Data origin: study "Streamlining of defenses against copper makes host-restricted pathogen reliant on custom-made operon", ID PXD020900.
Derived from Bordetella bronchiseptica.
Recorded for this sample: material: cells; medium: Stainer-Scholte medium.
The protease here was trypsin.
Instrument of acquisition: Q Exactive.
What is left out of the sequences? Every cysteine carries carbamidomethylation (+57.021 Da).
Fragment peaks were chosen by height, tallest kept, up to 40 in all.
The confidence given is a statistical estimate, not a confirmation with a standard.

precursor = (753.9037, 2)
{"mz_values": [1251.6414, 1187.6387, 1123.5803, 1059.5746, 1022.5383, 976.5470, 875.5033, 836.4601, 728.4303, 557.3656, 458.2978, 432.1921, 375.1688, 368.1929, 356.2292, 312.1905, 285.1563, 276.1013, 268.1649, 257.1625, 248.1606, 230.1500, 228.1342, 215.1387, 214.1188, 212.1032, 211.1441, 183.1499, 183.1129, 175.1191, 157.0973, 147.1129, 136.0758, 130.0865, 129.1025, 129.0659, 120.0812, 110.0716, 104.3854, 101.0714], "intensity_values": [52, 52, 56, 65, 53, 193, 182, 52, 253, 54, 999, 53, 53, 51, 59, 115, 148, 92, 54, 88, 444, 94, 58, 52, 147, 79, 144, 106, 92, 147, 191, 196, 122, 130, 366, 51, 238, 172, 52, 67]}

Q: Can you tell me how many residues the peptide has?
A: Residues: 15.

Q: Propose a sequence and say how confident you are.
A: VGVGAM[Oxidation]TFGNVPITK
Confidence: 99%

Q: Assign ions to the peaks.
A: 147.1129 [y(1)], 248.1606 [y(2)], 458.2978 [y(4)], 557.3656 [y(5)], 728.4303 [y(7)], 875.5033 [y(8)], 976.5470 [y(9)], 1123.5803 [y(10)], 1251.6414 [y(12)], 157.0973 [b(2)], 130.0865 [y(1)-NH3], 230.1500 [y(2)-H2O], 1187.6387 [y(12)-CH4SO], 129.1025 [a(2)], 101.0714 [int(GA-CO)], 129.0659 [int(GA)], 183.1499 [int(PI-CO)], 211.1441 [int(PI)], 214.1188 [int(NV)], 215.1387 [int(IT)], 228.1342 [int(VGA)], 276.1013 [int(GAM[Oxidation])], 285.1563 [int(GVGA)], 312.1905 [int(PIT)], 368.1929 [int(GNVP)], 375.1688 [int(VGAM[Oxidation])], 120.0812 [imm F]

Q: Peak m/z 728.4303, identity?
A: The signal at m/z 728.4303 corresponds to y(7), namely the last 7 residues (GNVPITK), charge 1+.

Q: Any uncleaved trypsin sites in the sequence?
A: The peptide contains none.

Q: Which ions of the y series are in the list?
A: y1, y2, y4, y5, y7, y8, y9, y10 and y12.